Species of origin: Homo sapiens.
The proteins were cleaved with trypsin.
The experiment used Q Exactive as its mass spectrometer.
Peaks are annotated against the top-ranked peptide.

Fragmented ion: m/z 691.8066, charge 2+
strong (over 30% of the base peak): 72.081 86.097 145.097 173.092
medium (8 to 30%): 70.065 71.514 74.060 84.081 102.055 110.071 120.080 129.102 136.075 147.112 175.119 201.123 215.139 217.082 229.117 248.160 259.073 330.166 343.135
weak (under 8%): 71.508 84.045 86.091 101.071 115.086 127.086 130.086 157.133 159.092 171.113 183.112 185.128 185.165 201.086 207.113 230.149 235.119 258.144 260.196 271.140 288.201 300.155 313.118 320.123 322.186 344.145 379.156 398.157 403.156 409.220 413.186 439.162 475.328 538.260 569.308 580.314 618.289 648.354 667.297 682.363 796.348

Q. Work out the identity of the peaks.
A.
175.119: y1+ +R
322.186: y2+ +F
409.220: y3+ +S
538.260: y4+ +E
667.297: y5+ +E
796.348: y6+ +E
173.092: b2+ +TA
74.060: a1+
145.097: a2+
157.133: AL-CO internal
185.128: AL internal
201.086: AE internal
201.123: LD-CO internal
217.082: ES internal
229.117: LD internal
300.155: ALD internal
344.145: LDD internal
84.045: imm. E-H2O
86.097: imm. L/I
102.055: imm. E
120.080: imm. F

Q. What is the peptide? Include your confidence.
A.
#1 TALDDAEEESFR [99%]

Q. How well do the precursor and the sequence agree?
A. Error -0.8 ppm vs. calculated m/z 691.8072.